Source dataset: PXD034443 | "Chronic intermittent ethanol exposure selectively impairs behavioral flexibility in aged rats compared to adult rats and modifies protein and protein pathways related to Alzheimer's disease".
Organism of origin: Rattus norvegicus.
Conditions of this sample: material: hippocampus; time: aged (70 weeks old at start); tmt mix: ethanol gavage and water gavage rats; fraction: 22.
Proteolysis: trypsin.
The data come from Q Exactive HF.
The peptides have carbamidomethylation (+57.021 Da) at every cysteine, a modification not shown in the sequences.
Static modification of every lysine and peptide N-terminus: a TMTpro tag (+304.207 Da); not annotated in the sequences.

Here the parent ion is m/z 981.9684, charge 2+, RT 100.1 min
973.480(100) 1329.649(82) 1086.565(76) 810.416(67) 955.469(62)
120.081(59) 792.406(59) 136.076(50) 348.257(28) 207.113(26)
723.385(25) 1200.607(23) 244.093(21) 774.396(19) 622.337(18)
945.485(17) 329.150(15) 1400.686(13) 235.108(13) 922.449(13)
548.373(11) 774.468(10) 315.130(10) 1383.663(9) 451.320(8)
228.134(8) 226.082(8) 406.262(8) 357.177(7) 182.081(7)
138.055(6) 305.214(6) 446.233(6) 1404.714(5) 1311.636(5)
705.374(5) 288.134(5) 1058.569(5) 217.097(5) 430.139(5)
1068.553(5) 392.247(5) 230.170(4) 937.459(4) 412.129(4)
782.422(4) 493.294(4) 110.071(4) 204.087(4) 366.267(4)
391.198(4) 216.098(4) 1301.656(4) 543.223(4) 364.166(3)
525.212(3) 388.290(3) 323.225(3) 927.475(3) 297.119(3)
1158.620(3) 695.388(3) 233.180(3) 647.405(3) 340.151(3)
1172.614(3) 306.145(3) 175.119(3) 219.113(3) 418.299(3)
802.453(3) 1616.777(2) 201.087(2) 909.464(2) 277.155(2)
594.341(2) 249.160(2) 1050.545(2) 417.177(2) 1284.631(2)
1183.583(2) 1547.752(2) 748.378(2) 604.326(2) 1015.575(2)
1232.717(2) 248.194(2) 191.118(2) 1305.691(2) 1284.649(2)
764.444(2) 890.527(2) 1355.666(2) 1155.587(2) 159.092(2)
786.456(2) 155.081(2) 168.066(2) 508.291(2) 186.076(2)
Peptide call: TSETSYLNEAFSFY
Estimated probability: 0.99
Formula: C84[13C]7H128N16[15N]2O30
Precursor error: +0.2 ppm
Cleavages seen: 13 of 13
Species: Rattus norvegicus
Cleavage: one end was not made by the enzyme
Order taken from the database: none
Matched peaks: 120.081 (imm(F)); 136.076 (imm(Y)); 182.081 (y(1)); 191.118 (int(AF-CO)); 201.087 (int(EA)); 207.113 (int(FS-CO)); 216.098 (int(NE-CO)); 217.097 (int(FS-H2O)); 219.113 (int(AF)); 226.082 (int(NE-H2O)); 228.134 (int(LN)); 235.108 (int(FS)); 244.093 (int(NE)); 249.160 (int(YL-CO)); 277.155 (int(YL)); 288.134 (int(AFS-H2O)); 297.119 (int(NEA-H2O)); 305.214 (cleaved tag); 306.145 (int(AFS)); 315.130 (int(NEA)); 329.150 (y(2)); 357.177 (int(LNE)); 391.198 (int(YLN)); 406.262 (b(1)); 493.294 (b(2)); 594.341 (a(3)); 604.326 (b(3)-H2O); 622.337 (b(3)); 695.388 (a(4)); 705.374 (b(4)-H2O); 723.385 (b(4)); 782.422 (a(5)); 792.406 (b(5)-H2O); 810.416 (b(5)); 945.485 (a(6)); 955.469 (b(6)-H2O); 973.480 (b(6)); 1058.569 (a(7)); 1068.553 (b(7)-H2O); 1086.565 (b(7)); 1172.614 (a(8)); 1183.583 (b(8)-NH3); 1200.607 (b(8)); 1301.656 (a(9)); 1311.636 (b(9)-H2O); 1329.649 (b(9)); 1383.663 (b(10)-NH3); 1400.686 (b(10)); 1547.752 (b(11)); 1616.777 (b(12)-H2O)